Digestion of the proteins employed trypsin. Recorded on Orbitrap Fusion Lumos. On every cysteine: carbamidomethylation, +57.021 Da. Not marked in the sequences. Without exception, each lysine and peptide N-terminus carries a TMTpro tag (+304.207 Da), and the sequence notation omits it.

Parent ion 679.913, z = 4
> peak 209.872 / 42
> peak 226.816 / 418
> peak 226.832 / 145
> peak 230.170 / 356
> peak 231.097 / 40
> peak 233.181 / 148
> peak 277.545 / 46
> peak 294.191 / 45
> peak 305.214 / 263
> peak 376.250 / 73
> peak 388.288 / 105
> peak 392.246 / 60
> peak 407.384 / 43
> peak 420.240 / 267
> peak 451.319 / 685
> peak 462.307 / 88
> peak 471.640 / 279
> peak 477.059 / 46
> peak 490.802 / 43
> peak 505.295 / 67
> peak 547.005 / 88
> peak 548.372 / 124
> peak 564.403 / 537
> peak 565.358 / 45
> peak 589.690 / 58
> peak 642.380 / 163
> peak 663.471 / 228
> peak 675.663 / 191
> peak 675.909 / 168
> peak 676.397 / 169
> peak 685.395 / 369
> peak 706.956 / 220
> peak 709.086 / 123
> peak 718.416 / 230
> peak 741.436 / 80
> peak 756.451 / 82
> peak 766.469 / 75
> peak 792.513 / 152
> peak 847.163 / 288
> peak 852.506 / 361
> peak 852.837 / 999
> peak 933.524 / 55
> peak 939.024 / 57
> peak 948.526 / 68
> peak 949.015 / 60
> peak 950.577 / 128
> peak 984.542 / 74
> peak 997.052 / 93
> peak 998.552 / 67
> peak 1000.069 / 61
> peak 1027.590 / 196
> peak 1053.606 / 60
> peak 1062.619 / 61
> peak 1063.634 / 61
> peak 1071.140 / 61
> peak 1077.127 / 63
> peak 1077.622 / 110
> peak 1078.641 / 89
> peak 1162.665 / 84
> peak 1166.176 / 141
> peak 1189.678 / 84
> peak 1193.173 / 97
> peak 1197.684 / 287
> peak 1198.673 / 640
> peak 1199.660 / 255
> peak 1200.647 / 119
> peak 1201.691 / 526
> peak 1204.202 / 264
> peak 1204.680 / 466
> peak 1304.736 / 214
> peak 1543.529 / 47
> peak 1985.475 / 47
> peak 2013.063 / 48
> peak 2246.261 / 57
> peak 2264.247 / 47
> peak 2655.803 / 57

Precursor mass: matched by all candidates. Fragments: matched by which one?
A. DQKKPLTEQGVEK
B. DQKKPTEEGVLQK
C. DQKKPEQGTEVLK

C, peptide DQKKPEQGTEVLK. Matched b and y ions: 7 for A, 7 for B and 19 for C.

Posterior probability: 99%
Annotated peaks: 305.21 intact tag | 392.25 a1 | 420.24 b1 | 451.32 y1 | 471.64 b4³⁺ | 490.80 b3²⁺ | 547.01 b6³⁺ | 564.40 y2 | 589.69 b7³⁺ | 642.38 b9³⁺ | 663.47 y3 | 675.66 precursor-NH3⁴⁺ | 675.91 precursor-NH3⁴⁺+i | 685.40 b10³⁺ | 706.96 b4²⁺ | 718.42 b11³⁺ | 766.47 y12³⁺ | 792.51 y4 | 950.58 y6 | 1027.59 b10²⁺ | 1077.13 b11²⁺ | 1077.62 b11²⁺+i | 1078.64 y7 | 1189.68 y8-H2O | 1304.74 y9